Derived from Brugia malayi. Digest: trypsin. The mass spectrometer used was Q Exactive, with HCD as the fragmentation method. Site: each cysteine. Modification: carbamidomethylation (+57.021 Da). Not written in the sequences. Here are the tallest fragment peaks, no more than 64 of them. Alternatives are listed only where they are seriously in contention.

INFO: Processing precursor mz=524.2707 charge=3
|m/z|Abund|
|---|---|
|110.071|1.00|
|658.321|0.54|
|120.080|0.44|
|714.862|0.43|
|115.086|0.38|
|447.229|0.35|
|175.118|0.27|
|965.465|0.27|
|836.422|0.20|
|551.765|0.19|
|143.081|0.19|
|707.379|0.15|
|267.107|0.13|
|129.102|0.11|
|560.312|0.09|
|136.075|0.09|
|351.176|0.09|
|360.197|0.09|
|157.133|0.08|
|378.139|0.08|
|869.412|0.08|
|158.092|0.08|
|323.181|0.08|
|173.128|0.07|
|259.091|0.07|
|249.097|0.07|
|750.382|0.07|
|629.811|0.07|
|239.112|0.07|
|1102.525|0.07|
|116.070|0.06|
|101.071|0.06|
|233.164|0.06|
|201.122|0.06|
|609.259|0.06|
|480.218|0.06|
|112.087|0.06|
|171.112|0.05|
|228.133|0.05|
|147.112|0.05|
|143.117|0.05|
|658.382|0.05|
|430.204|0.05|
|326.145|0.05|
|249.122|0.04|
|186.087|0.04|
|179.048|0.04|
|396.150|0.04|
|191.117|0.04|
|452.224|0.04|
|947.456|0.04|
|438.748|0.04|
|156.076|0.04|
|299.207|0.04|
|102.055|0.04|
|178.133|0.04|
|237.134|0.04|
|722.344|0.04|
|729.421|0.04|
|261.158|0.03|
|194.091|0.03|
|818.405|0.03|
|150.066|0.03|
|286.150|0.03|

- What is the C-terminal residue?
  Residue: arginine (R).

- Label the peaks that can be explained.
  175.118 (y1 +R) | 360.197 (y3 +GQ) | 447.229 (y4 +S) | 560.312 (y5 +I) | 707.379 (y6 +F) | 836.422 (y7 +E) | 965.465 (y8 +E) | 1102.525 (y9 +H) | 551.765 (y9++) | 629.811 (y11++ +GV) | 658.321 (y12++ +G) | 714.862 (y13++ +I) | 750.382 (y14++ +A) | 143.081 (b2 +AA) | 158.092 (y1-NH3) | 286.150 (y2-NH3) | 430.204 (y4-NH3) | 818.405 (y7-H2O) | 947.456 (y8-H2O) | 115.086 (a2) | 143.117 (int. IG-CO) | 171.112 (int. IG) | 173.128 (int. IS-CO) | 186.087 (int. GQ) | 201.122 (int. IS) | 228.133 (int. IGG) | 233.164 (int. FI-CO) | 237.134 (int. VH) | 239.112 (int. HE-CO) | 249.097 (int. HE-H2O) | 259.091 (int. EE) | 261.158 (int. FI) | 267.107 (int. HE) | 351.176 (int. GGVH) | 378.139 (int. HEE-H2O) | 396.150 (int. HEE) | 101.071 (immonium Q) | 102.055 (immonium E) | 110.071 (immonium H) | 112.087 (immonium R-NH3) | 120.080 (immonium F)

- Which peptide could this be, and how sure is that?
  AAIGGVHEEFISGQR - 0.99